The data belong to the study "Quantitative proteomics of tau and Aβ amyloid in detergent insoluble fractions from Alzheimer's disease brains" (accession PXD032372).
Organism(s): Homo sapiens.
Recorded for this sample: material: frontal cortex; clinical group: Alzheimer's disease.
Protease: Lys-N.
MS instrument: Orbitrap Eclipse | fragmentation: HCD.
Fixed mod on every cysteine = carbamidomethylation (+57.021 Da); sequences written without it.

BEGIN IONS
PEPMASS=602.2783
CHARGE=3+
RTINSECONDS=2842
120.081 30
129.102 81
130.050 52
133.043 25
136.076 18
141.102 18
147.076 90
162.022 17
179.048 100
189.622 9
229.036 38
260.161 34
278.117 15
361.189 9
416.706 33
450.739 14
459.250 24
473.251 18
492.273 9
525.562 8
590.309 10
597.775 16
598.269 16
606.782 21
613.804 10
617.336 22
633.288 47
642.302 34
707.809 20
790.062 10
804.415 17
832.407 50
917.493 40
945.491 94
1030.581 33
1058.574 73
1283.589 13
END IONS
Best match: KSSEHINEGETAMLVC [0.90]
PTMs: only the fixed ones
Molecular formula: C73H121N21O28S2
Share of listed intensity explained: 26%
Backbone bonds with an ion: 5 of 15
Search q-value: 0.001
Organism: Homo sapiens
Residues the ladder does not order: K1-T11
What each peak is: 179.05 y1 | 633.29 b12-H2O²⁺ | 642.30 b12²⁺ | 133.04 immonium C(cam) | 606.78 b11²⁺ | 707.81 b13²⁺ | 598.27 b11-NH3²⁺ | 597.78 b11-H2O²⁺ | 278.12 y2 | 1283.59 b12